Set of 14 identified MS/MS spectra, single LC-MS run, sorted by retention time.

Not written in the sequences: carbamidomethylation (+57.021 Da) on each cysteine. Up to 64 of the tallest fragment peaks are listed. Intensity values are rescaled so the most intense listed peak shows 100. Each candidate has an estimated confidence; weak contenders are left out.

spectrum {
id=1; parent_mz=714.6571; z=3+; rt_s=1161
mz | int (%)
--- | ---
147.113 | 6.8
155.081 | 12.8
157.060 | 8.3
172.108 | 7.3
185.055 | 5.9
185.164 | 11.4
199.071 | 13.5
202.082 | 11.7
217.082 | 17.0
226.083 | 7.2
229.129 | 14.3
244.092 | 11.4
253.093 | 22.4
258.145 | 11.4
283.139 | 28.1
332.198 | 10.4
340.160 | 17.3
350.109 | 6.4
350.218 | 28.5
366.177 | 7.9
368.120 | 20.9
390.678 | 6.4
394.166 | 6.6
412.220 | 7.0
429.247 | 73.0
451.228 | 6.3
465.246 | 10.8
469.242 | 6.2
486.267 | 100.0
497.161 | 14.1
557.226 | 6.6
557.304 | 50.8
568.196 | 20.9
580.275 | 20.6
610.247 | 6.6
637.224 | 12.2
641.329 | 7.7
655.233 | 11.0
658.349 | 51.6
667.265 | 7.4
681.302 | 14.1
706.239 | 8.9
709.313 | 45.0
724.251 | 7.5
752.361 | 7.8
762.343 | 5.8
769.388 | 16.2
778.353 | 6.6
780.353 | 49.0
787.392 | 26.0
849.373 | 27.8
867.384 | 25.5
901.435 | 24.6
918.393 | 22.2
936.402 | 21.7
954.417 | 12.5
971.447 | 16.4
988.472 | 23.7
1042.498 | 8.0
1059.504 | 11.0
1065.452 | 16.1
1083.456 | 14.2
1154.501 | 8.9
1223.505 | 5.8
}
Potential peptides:
1. VIHDDEASSEASNETAGPGQK [confident]
Identified fragments:
  147.113 y1+
  155.081 GP internal
  185.164 a2+
  199.071 SE-H2O internal
  202.082 SN internal
  217.082 SE internal
  226.083 NE-H2O internal
  244.092 NE internal
  253.093 HD internal
  258.145 y2-NH3+
  283.139 PGQ internal
  332.198 y3+
  340.160 GPGQ internal
  350.218 b3+
  366.177 IHD internal
  368.120 HDD internal
  390.678 b7++
  412.220 y4-NH3+
  429.247 y4+
  451.228 y9++
  465.246 b4+
  469.242 y5-NH3+
  486.267 y5+
  497.161 HDDE internal
  557.304 y6+
  580.275 b5+
  641.329 y7-NH3+
  658.349 y7+
  709.313 b6+
  752.361 a7+
  762.343 b7-H2O+
  769.388 y8-H2O+
  780.353 b7+
  787.392 y8+
  849.373 b8-H2O+
  867.384 b8+
  901.435 y9+
  936.402 b9-H2O+
  954.417 b9+
  971.447 y10-NH3+
  988.472 y10+
  1042.498 y11-NH3+
  1059.504 y11+
  1065.452 b10-H2O+
  1083.456 b10+
  1154.501 b11+
  1223.505 b12-H2O+

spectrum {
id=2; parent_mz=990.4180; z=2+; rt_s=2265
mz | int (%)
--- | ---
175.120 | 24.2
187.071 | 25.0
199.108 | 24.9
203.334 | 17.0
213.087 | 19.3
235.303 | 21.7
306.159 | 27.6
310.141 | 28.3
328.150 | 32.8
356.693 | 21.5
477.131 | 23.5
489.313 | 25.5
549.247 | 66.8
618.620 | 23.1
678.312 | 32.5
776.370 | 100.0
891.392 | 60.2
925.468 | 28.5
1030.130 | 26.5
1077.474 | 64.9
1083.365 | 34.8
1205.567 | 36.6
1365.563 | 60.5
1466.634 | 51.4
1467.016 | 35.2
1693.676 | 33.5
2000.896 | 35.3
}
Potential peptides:
1. GETPETCQWDVQGGEMR [confident]
Identified fragments:
  175.120 y1+
  187.071 b2+
  199.108 TP internal
  306.159 y2+
  310.141 ETP-H2O internal
  328.150 ETP internal
  549.247 y5+
  776.370 y7+
  891.392 y8+
  1077.474 y9+
  1365.563 y11+

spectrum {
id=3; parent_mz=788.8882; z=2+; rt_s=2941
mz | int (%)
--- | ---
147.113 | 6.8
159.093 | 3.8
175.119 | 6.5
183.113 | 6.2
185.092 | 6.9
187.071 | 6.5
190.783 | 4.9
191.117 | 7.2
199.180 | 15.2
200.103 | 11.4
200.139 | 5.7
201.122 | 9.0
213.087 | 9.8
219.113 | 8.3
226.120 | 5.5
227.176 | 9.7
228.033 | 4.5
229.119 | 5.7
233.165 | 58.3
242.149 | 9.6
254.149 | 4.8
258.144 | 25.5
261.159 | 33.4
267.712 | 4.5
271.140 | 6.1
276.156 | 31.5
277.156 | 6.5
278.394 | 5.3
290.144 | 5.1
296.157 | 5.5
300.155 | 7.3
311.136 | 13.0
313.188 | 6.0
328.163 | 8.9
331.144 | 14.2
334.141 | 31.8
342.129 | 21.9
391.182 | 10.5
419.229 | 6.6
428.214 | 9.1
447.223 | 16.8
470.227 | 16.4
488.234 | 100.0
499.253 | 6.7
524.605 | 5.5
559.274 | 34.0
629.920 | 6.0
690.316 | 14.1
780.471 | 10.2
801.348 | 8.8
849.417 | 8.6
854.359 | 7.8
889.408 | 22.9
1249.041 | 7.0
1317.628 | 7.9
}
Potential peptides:
1. IFADLQAQMAPDEK [confident]
Identified fragments:
  147.113 y1+
  185.092 PD-CO internal
  187.071 AD internal
  191.117 FA-CO internal
  200.103 QA internal
  201.122 DL-CO internal
  213.087 PD internal
  219.113 FA internal
  229.119 DL internal
  233.165 a2+
  242.149 LQ internal
  258.144 y2-H2O+
  261.159 b2+
  276.156 y2+
  300.155 ADL internal
  313.188 LQA internal
  328.163 QAQ internal
  331.144 AQM internal
  334.141 FAD internal
  342.129 PDE internal
  391.182 y3+
  419.229 a4+
  428.214 ADLQ internal
  447.223 b4+
  470.227 y4-H2O+
  488.234 y4+
  559.274 y5+
  690.316 y6+
  801.348 y7-NH3+
  889.408 y8+

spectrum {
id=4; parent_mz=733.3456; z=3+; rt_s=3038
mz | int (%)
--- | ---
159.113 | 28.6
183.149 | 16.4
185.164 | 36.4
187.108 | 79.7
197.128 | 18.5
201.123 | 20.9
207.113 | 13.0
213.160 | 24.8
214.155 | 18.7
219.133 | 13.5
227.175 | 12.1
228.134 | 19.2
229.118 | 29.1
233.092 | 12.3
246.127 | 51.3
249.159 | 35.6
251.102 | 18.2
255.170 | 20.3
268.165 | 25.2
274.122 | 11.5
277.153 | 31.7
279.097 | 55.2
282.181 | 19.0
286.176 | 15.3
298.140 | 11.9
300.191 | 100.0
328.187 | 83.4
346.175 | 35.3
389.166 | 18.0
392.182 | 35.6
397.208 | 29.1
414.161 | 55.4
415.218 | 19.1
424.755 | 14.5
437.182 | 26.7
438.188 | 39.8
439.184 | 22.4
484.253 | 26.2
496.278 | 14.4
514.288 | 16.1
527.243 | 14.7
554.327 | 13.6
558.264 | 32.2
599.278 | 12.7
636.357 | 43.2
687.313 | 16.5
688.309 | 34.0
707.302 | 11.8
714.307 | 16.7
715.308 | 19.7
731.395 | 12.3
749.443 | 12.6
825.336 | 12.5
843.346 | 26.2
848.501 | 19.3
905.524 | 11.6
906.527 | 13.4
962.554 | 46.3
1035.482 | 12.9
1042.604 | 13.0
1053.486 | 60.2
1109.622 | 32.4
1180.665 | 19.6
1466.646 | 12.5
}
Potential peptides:
1. YDLVQLPSNDPIEDDHAEK [probable]
Identified fragments:
  251.102 a2+
  279.097 b2+
  392.182 b3+
  484.253 y4+
  527.243 y9++
  599.278 y5+
  714.307 y6+
  825.336 y7-H2O+
  843.346 y7+
  1035.482 y9-H2O+
  1053.486 y9+
  1466.646 y13+

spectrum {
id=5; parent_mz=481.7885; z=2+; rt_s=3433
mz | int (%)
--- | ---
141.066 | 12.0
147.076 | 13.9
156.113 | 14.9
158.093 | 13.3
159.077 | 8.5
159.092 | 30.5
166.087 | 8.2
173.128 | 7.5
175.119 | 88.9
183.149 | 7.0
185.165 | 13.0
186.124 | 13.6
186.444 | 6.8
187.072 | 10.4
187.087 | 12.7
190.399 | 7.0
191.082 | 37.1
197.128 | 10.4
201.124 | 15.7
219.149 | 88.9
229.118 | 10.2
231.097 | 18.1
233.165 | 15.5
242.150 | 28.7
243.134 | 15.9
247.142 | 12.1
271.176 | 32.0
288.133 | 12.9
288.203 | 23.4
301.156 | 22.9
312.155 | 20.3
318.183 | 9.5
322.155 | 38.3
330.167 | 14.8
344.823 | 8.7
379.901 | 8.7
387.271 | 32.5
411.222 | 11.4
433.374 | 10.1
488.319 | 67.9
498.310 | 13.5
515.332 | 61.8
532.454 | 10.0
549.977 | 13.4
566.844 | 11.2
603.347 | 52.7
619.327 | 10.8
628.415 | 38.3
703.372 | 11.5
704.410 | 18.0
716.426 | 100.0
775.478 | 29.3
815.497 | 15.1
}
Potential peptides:
1. FVLDTVLR [confident]
Identified fragments:
  158.093 y1-NH3+
  173.128 TV-CO internal
  175.119 y1+
  201.124 TV internal
  219.149 a2+
  229.118 LD internal
  247.142 b2+
  271.176 y2-NH3+
  288.203 y2+
  312.155 LDT-H2O internal
  330.167 LDT internal
  387.271 y3+
  488.319 y4+
  603.347 y5+
  716.426 y6+
  815.497 y7+

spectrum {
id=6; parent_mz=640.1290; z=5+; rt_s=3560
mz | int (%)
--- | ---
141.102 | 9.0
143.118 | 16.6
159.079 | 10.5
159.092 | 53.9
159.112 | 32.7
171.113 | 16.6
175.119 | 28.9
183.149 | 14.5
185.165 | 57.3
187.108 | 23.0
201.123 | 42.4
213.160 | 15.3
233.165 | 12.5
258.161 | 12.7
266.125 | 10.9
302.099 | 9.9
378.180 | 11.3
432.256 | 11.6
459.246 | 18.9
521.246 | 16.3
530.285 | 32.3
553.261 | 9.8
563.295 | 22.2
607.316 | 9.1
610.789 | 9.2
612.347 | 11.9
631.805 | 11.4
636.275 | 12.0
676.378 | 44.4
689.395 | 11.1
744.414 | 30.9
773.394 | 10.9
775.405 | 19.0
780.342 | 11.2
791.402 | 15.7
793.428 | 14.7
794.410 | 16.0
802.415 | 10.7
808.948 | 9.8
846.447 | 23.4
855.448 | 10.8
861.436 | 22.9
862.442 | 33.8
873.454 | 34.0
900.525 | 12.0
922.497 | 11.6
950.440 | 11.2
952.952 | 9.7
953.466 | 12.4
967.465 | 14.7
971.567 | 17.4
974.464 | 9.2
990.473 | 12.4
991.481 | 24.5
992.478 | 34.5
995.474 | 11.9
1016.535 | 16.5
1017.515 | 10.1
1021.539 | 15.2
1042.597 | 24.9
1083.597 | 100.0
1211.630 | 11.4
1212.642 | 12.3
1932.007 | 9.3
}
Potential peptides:
1. VIWVATHDSIGLGEDGPTHQPIETLAHFR [probable]
Identified fragments:
  159.092 Imm-W
  175.119 y1+
  185.165 a2+
  213.160 b2+
  302.099 GED internal
  459.246 y3+
  530.285 y4+
  744.414 y6+
  775.405 b22+++
  793.428 y14-H2O++
  802.415 y14++
  855.448 y7-H2O+
  873.454 y7+
  922.497 b8+
  952.952 y17++
  991.481 b9-H2O+
  995.474 y27+++
  1083.597 y9+
  1211.630 y10+
  1212.642 y10+ iso1

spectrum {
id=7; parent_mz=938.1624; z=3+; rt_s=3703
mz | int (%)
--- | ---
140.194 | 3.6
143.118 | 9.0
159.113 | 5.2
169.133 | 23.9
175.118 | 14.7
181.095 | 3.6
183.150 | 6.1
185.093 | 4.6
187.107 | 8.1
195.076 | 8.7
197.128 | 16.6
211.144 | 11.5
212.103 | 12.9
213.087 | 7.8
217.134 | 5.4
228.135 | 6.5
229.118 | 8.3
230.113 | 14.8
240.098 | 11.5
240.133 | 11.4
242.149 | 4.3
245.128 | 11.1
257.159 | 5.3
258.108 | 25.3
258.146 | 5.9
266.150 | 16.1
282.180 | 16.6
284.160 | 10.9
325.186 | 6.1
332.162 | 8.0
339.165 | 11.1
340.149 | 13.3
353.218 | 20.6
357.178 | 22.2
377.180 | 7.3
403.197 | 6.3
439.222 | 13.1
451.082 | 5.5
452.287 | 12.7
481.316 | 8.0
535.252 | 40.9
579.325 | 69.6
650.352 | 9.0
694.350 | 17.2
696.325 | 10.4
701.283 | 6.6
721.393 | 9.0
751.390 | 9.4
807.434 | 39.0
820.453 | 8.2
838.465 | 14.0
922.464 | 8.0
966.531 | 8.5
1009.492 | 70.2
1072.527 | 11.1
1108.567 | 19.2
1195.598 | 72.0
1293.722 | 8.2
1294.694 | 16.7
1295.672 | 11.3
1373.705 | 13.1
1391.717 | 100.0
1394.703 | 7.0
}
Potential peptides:
1. QEVVEEKPLAAVQPVSVSDLDAAYVR [probable]
Identified fragments:
  159.113 VS-CO internal
  169.133 PV-CO internal
  175.118 y1+
  183.150 PL-CO internal
  187.107 VS internal
  197.128 PV internal
  211.144 PL internal
  228.135 VQ internal
  229.118 EV internal
  230.113 a2+
  240.098 b2-H2O+
  240.133 EK-H2O internal
  242.149 AAV internal
  257.159 y2-NH3+
  258.108 b2+
  258.146 EK internal
  266.150 PVS-H2O internal
  282.180 PLA internal
  284.160 PVS internal
  325.186 VQP internal
  339.165 b3-H2O+
  340.149 b3-NH3+
  353.218 PLAA internal
  357.178 b3+
  439.222 b4-NH3+
  452.287 PLAAV internal
  579.325 y5+
  694.350 y6+
  696.325 b6-H2O+
  751.390 b14-NH3++
  807.434 y7+
  922.464 y8+
  1009.492 y9+
  1108.567 y10+
  1195.598 y11+
  1293.722 b12+
  1373.705 y13-H2O+
  1391.717 y13+

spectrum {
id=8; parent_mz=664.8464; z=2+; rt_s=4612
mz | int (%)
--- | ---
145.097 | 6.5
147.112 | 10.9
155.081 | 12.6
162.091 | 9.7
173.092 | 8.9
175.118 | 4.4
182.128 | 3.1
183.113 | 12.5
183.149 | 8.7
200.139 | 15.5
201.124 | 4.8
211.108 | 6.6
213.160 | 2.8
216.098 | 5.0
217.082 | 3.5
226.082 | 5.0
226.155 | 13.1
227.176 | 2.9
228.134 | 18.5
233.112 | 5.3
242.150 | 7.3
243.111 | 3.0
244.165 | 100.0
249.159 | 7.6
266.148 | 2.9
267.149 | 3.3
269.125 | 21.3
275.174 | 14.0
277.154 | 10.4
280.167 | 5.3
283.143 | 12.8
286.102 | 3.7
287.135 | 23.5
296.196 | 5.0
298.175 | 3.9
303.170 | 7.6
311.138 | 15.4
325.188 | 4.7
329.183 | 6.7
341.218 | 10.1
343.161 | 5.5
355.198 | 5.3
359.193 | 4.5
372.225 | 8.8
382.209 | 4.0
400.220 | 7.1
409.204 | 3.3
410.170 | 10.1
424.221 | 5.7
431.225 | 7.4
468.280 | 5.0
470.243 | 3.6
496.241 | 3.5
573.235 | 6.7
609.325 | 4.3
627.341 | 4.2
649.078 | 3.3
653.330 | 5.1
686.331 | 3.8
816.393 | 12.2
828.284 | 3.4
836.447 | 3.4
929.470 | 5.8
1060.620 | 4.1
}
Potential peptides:
1. ATNLLYFFDPK [confident]
Identified fragments:
  145.097 a2+
  147.112 y1+
  155.081 b2-H2O+
  173.092 b2+
  226.155 y2-H2O+
  244.165 y2+
  269.125 b3-H2O+
  287.135 b3+
  329.183 TNL internal
  341.218 NLL internal
  359.193 y3+
  372.225 a4+
  382.209 b4-H2O+
  400.220 b4+
  410.170 FFD internal
  424.221 LYF internal
  573.235 YFFD internal
  653.330 y5+
  816.393 y6+
  929.470 y7+

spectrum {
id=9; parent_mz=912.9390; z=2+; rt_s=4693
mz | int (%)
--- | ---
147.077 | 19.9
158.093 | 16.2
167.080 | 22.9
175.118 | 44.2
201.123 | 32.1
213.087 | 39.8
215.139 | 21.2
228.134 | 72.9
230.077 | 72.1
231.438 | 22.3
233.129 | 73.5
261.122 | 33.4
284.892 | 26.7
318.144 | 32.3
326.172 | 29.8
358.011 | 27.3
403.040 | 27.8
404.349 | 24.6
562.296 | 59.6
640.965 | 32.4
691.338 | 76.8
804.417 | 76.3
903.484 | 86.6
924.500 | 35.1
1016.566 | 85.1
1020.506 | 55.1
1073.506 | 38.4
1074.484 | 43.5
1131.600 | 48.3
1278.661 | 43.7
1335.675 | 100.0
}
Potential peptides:
1. DNPYGFDIVIEATGSAR [confident]
Identified fragments:
  158.093 y1-NH3+
  175.118 y1+
  230.077 b2+
  233.129 PY-CO internal
  261.122 PY internal
  318.144 PYG internal
  562.296 y6+
  691.338 y7+
  804.417 y8+
  903.484 y9+
  1016.566 y10+
  1131.600 y11+
  1278.661 y12+
  1335.675 y13+

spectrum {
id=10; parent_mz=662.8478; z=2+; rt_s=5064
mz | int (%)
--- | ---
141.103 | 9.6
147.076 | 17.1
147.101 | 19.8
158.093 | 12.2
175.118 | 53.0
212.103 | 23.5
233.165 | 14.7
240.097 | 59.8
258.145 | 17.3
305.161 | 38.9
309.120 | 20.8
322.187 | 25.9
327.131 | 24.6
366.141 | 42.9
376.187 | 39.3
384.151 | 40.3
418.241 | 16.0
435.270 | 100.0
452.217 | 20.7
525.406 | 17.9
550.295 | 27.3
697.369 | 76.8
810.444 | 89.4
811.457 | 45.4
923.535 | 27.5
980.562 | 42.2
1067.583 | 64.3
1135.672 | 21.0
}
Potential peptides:
1. EQSGLLFDIFR [confident]
Identified fragments:
  158.093 y1-NH3+
  175.118 y1+
  240.097 b2-H2O+
  258.145 SGL internal
  305.161 y2-NH3+
  322.187 y2+
  327.131 b3-H2O+
  376.187 LFD internal
  384.151 b4-H2O+
  418.241 y3-NH3+
  435.270 y3+
  550.295 y4+
  697.369 y5+
  810.444 y6+
  923.535 y7+
  980.562 y8+
  1067.583 y9+

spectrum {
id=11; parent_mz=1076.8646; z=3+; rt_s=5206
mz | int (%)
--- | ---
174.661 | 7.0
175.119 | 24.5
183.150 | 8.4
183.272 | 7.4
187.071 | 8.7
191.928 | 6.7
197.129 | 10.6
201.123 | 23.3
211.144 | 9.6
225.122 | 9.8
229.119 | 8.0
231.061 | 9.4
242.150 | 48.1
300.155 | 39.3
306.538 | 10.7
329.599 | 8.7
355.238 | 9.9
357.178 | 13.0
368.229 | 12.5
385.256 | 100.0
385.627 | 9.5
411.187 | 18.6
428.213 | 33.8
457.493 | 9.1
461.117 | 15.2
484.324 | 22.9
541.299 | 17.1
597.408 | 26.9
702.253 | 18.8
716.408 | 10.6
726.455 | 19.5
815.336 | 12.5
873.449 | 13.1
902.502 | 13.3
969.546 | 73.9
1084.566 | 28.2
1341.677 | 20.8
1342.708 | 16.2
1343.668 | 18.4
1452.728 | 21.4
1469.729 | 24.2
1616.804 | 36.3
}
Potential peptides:
1. ADIQLLDDDDQIEKFQQEDGWELVPLR [confident]
Identified fragments:
  175.119 y1+
  183.150 PL-CO internal
  187.071 b2+
  197.129 VP internal
  201.123 DI-CO internal
  211.144 PL internal
  229.119 DI internal
  231.061 DD internal
  242.150 IQ internal
  300.155 b3+
  357.178 DIQ internal
  368.229 y3-NH3+
  385.256 y3+
  411.187 b4-NH3+
  428.213 b4+
  461.117 DDDD internal
  484.324 y4+
  541.299 b5+
  597.408 y5+
  726.455 y6+
  969.546 y8+
  1341.677 y11+
  1469.729 y12+
  1616.804 y13+

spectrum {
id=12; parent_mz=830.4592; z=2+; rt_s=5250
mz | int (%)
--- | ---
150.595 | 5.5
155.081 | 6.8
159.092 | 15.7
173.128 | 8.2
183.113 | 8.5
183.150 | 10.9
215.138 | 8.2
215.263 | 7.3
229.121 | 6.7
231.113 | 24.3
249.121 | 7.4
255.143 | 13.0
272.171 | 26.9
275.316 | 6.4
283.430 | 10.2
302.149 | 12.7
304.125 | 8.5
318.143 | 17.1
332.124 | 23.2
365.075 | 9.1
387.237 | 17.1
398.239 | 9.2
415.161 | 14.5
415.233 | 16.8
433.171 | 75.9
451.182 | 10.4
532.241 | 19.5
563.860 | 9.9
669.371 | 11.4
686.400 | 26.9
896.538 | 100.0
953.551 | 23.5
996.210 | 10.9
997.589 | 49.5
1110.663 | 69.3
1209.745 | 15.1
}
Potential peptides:
1. DSFTVITPIPGFIPR [probable]
Identified fragments:
  155.081 PG internal
  215.138 IT internal
  255.143 y2-NH3+
  272.171 y2+
  302.149 PGF internal
  332.124 b3-H2O+
  415.233 IPGF internal
  433.171 b4-H2O+
  451.182 b4+
  532.241 b5-H2O+
  669.371 y6-NH3+
  686.400 y6+
  896.538 y8+
  997.589 y9+
  1110.663 y10+
  1209.745 y11+

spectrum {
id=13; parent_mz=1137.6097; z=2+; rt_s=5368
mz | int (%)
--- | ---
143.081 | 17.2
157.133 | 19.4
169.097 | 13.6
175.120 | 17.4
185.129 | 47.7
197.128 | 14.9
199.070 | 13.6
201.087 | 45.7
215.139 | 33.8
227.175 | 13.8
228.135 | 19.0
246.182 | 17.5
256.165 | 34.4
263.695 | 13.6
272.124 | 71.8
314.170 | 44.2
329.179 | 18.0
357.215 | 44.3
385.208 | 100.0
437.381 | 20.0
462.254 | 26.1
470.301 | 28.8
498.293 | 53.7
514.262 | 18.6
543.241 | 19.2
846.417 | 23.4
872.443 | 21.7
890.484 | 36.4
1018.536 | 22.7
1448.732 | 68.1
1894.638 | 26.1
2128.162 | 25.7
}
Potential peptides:
1. IAAEILNTPALYDQWLSEVK [probable]
Identified fragments:
  143.081 AA internal
  157.133 a2+
  169.097 PA internal
  185.129 b2+
  201.087 AE internal
  227.175 IL internal
  228.135 LN internal
  246.182 y2+
  256.165 b3+
  272.124 AAE internal
  314.170 AEI internal
  329.179 LNT internal
  357.215 y3-H2O+
  385.208 b4+
  462.254 y4+
  498.293 b5+
  872.443 y7-NH3+
  1448.732 y12+

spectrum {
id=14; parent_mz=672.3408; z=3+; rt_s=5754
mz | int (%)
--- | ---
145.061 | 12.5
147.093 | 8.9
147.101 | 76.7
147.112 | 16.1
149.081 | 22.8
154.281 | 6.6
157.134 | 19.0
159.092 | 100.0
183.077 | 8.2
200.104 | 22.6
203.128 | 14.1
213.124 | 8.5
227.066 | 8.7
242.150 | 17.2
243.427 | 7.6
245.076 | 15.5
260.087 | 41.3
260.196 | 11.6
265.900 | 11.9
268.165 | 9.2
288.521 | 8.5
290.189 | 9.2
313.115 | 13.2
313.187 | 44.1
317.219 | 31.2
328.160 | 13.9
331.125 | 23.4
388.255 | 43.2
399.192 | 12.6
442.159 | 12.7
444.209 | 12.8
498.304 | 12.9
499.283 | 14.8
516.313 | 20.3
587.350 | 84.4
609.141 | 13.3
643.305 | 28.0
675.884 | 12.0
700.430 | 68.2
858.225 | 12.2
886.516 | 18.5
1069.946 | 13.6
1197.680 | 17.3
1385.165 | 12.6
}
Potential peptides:
1. SGDALQAIEDEWLAQAGLK [confident]
Identified fragments:
  145.061 b2+
  147.112 y1+
  159.092 Imm-W
  200.104 QA internal
  227.066 ED-H2O internal
  242.150 LQ internal
  245.076 ED internal
  260.087 b3+
  260.196 y2+
  313.115 b4-H2O+
  313.187 ALQ internal
  317.219 y3+
  328.160 AQAG internal
  331.125 b4+
  388.255 y4+
  444.209 b5+
  499.283 y5-NH3+
  516.313 y5+
  587.350 y6+
  643.305 b7+
  700.430 y7+
  886.516 y8+

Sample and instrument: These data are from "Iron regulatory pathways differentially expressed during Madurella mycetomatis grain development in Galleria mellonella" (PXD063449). Species of origin: Madurella mycetomatis. Mycelia grown 7 days in iron-deplete medium, ground in liquid nitrogen, SDS lysis, FASP tryptic digest; 250 ng peptides on Dionex RSLCnano with Q Exactive, 2 h 13 min gradient, Top15 DDA; Proteome Discoverer search. The sample: strain: MM55; material: mycelia; treatment: iron limitation; time: 7 days; medium: iron-deplete yeast nitrogen base with glucose and glutamine, pH 6.5; extract: SDS lysate, FASP tryptic digest. Peptides were produced with trypsin as the protease. The instrument was Q Exactive, and the fragmentation method was HCD.